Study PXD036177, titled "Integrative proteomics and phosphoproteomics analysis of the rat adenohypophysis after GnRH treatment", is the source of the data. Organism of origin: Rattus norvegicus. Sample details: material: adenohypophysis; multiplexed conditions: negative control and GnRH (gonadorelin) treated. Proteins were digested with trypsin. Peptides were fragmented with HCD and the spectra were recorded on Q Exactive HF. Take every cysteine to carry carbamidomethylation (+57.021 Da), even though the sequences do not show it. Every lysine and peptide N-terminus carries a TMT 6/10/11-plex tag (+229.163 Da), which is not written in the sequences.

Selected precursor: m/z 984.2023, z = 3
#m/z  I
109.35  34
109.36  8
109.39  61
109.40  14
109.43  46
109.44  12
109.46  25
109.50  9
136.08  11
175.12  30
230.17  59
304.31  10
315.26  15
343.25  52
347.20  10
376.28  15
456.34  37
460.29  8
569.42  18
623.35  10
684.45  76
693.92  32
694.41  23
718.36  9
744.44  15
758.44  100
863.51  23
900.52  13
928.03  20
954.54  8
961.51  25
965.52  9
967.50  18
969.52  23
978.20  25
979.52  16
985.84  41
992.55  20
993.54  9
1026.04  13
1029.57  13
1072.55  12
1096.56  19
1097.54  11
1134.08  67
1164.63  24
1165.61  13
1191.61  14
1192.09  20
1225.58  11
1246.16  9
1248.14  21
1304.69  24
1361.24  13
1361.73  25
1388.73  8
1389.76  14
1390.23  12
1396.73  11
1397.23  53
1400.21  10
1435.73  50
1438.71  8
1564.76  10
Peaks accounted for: 136.08 (immonium Y), 175.12 (y1), 230.17 (intact tag), 315.26 (a1), 343.25 (b1), 347.20 (y3), 456.34 (b2), 460.29 (y4), 569.42 (b3), 623.35 (y5), 684.45 (b4), 693.92 (b8^2+), 718.36 (y12^2+), 758.44 (b9^2+), 863.51 (b11^2+), 900.52 (b6), 928.03 (b12^2+), 961.51 (y14^2+), 967.50 (y8), 978.20 (p-18^3+), 992.55 (b13^2+), 1026.04 (y15^2+), 1029.57 (b7), 1072.55 (b14^2+), 1096.56 (y9), 1134.08 (y17^2+), 1164.63 (b16^2+), 1191.61 (y18^2+), 1225.58 (y10), 1246.16 (b17^2+), 1248.14 (y19^2+), 1304.69 (y20^2+), 1388.73 (b20^2+), 1435.73 (y12), 1564.76 (y13)
Sequence: LILDSEEKEPLEECLAYLTAR
Probability correct: 99%
Chemical formula: C125[13C]8H218N28[15N]2O42S | Theoretical neutral mass: 2949.5775 Da | Mass error: +2.6 ppm | Matched intensity: 61% | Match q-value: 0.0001 | Neutral mass: 2949.585 Da | Order taken from the database: S5-E6, P10-L11, L15-A16, T19-A20